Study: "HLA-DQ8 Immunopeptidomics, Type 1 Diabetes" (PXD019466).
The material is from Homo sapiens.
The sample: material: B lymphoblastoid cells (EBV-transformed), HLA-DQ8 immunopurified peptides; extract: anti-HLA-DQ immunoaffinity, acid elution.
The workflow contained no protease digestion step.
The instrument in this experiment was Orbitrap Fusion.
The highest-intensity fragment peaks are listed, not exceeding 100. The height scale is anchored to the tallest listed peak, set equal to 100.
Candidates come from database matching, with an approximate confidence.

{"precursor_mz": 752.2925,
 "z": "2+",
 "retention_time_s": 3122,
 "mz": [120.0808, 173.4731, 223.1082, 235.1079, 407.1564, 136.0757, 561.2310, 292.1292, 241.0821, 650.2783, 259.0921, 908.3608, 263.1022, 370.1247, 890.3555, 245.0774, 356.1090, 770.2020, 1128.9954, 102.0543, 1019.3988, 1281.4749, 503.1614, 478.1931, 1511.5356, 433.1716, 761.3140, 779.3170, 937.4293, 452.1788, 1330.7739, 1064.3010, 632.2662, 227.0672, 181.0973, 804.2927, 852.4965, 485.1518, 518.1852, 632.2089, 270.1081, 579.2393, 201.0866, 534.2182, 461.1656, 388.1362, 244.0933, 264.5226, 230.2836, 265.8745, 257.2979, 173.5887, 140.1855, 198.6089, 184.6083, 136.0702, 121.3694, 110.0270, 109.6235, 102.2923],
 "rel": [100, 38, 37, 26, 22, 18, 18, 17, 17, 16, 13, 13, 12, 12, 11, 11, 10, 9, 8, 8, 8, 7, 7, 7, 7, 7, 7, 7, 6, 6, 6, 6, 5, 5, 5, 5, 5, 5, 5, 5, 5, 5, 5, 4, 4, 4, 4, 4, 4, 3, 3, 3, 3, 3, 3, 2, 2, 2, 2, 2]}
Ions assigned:
ion	m/z
y2 +FG	223.1082
b2 +YQ	292.1292
b3 +D	407.1564
b4 +A	478.1931
b5 +T	579.2393
b6 +A	650.2783
b7 +E	779.3170
b8 +E	908.3608
b11 +EED	1281.4749
b4-NH3	461.1656
b5-H2O	561.2310
b6-H2O	632.2662
b7-H2O	761.3140
b8-H2O	890.3555
b9-H2O	1019.3988
AE internal	201.0866
ED-H2O internal	227.0672
DF-CO internal	235.1079
EE-H2O internal	241.0821
QD internal	244.0933
ED internal	245.0774
EE internal	259.0921
DF internal	263.1022
EEE-H2O internal	370.1247
EEE internal	388.1362
EEED internal	503.1614
imm(E)	102.0543
imm(F)	120.0808
imm(Y)	136.0757
Likeliest peptide: YQDATAEEEEDFG
Confidence: 99%
Mods: none | Chemical formula: C63H86N14O29 | Source protein: Tubulin beta chain (TUBB, P07437) | Protein's organism: Homo sapiens | Neutral mass: 1502.570 Da | Order not fixed by the main ion series: Y1-Q2, E9-D11, F12-G13